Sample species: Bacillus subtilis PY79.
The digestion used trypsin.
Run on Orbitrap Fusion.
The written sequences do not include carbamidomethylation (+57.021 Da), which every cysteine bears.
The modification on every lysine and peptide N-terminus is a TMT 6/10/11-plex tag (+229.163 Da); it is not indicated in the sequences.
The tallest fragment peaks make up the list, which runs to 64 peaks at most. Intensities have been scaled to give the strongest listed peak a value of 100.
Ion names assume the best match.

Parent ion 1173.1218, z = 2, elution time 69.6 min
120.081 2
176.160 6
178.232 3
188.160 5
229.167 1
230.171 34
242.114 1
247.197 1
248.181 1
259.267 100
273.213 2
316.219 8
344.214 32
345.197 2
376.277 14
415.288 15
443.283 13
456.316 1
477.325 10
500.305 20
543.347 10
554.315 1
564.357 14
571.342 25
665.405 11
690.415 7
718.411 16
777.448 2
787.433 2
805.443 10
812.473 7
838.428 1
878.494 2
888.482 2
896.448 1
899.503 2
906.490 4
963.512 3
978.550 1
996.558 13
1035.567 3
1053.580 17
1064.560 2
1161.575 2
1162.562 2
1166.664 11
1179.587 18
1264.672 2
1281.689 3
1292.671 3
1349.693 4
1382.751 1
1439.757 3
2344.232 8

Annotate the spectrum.
376.277 [y1 +K] | 477.325 [y2 +T] | 564.357 [y3 +S] | 665.405 [y4 +T] | 812.473 [y5 +F] | 899.503 [y6 +S] | 996.558 [y7 +P] | 1053.580 [y8 +G] | 1166.664 [y9 +L] | 1281.689 [y10 +D] | 1382.751 [y11 +T] | 1439.757 [y12 +G] | 344.214 [b1 +N] | 443.283 [b2 +V] | 500.305 [b3 +G] | 571.342 [b4 +A] | 718.411 [b5 +F] | 805.443 [b6 +S] | 906.490 [b7 +T] | 963.512 [b8 +G] | 1064.560 [b9 +T] | 1179.587 [b10 +D] | 1292.671 [b11 +L] | 1349.693 [b12 +G] | 978.550 [y7-H2O] | 1035.567 [y8-H2O] | 1264.672 [y10-NH3] | 554.315 [b4-NH3] | 787.433 [b6-H2O] | 888.482 [b7-H2O] | 1161.575 [b10-H2O] | 1162.562 [b10-NH3] | 316.219 [a1] | 415.288 [a2] | 543.347 [a4] | 690.415 [a5] | 777.448 [a6] | 878.494 [a7] | 242.114 [int(GPS)] | 120.081 [immonium F] | 230.171 [intact tag]

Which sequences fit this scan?
NVGAFSTGTDLGPSFTSTK
Certainty: 99%

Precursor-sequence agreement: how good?
The error is -1.1 ppm, given a calculated m/z of 1173.1231.